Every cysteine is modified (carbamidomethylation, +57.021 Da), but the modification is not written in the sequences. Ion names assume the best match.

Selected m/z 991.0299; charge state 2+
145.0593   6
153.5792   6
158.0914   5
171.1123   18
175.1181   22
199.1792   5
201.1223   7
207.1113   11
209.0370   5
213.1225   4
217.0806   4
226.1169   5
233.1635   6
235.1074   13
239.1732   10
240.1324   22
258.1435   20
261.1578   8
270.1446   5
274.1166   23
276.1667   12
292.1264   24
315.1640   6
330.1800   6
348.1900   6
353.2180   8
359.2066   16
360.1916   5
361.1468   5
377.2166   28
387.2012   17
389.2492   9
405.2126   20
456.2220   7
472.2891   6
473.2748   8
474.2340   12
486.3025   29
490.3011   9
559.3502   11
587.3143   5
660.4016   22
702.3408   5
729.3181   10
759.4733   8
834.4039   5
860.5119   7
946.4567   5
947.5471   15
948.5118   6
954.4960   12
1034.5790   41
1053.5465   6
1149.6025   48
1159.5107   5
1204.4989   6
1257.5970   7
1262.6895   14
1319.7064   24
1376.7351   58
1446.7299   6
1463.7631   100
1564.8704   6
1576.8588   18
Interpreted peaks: 1463.76: y15, 1376.74: y14, 1149.60: y11, 1034.58: y10, 377.22: a4, 1319.71: y13, 292.13: int(GSF), 274.12: int(GSF-H2O), 660.40: y6, 240.13: b3-H2O, 175.12: y1, 258.14: b3, 405.21: b4, 1576.86: y16, 171.11: b2, 387.20: b4-H2O, 947.55: y9, 1262.69: y12, 235.11: int(SF), 276.17: y2, 559.35: y5, 207.11: int(SF-CO), 389.25: y3, 759.47: y7, 261.16: int(FL), 201.12: int(LS), 860.51: y8, 348.19: int(SFL), 1446.73: y15-NH3, 330.18: int(SFL-H2O), 315.16: int(LSGG), 233.16: int(FL-CO), 145.06: int(GS), 158.09: y1-NH3, 587.31: b6-H2O
Interpretation: IGSFLSGGIDSSTVTGLLTR (0.99)
Formula: C86H145N23O30 | Theoretical neutral mass: 1980.0528 Da | Explained intensity: 75% | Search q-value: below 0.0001 | Measured neutral mass: 1980.045 Da | Residues whose order the peaks leave open: I1-G2, G16-L17

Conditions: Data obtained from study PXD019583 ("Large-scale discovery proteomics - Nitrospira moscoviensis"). Source species: Nitrospira moscoviensis. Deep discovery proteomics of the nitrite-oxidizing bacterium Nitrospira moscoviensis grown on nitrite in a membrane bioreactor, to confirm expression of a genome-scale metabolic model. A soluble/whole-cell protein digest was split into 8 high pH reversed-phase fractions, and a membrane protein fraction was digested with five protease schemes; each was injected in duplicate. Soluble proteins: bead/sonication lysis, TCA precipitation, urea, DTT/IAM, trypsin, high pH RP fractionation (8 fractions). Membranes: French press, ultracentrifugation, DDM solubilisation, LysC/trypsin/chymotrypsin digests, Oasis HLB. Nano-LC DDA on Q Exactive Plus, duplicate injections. Sample conditions: run type: fraction series; strain: M-1; genome: NZ_CP011801.1; material: cells; medium: NOB mineral salts medium with nitrite; setting: membrane bioreactor, steady state; extract: soluble protein fraction, high pH reversed-phase fractionated; fraction: high pH fraction 8. Proteins were proteolysed with trypsin.